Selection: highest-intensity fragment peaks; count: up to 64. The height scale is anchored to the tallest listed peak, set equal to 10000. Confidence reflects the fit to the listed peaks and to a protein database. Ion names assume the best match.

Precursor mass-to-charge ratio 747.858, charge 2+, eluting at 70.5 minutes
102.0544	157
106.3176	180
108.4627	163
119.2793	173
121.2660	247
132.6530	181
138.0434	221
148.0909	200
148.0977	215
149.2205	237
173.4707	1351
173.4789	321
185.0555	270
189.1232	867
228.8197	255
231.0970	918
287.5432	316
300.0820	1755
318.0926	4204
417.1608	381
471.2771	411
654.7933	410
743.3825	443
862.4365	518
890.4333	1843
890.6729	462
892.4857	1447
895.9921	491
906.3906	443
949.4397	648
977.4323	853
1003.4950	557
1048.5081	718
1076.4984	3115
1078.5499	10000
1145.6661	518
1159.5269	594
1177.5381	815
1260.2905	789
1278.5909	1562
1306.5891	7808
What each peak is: 1078.5499: y(10)+; 1306.5891: b(12)+; 318.0926: b(3)+; 1076.4984: b(10)+; 300.0820: b(3)-H2O+; 1278.5909: a(12)+; 892.4857: y(8)+; 231.0970: TE internal; 189.1232: y(2)+; 977.4323: b(9)+; 1177.5381: b(11)+; 1048.5081: a(10)+; 949.4397: a(9)+; 1159.5269: b(11)-H2O+; 906.3906: b(8)+; 417.1608: b(4)+; 185.0555: b(2)-H2O+; 102.0544: immonium E
Candidate peptides:
  DSDVGEFRAVTELG 0.99
Molecular formula: C63H99N17O25; Calculated monoisotopic mass: 1493.6998 Da; Explained intensity: 78%; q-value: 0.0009; Measured neutral mass: 1493.701 Da; Stretches of unproven order: D1-D3, G5-E6, F7-R8, L13-G14

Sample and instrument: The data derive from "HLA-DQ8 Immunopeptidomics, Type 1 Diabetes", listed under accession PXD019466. The sample material stems from Homo sapiens. Experimental condition: material: B lymphoblastoid cells (EBV-transformed), HLA-DQ8 immunopurified peptides; extract: anti-HLA-DQ immunoaffinity, acid elution. Sample preparation did not include digestion with a protease. Source instrument: Orbitrap Fusion.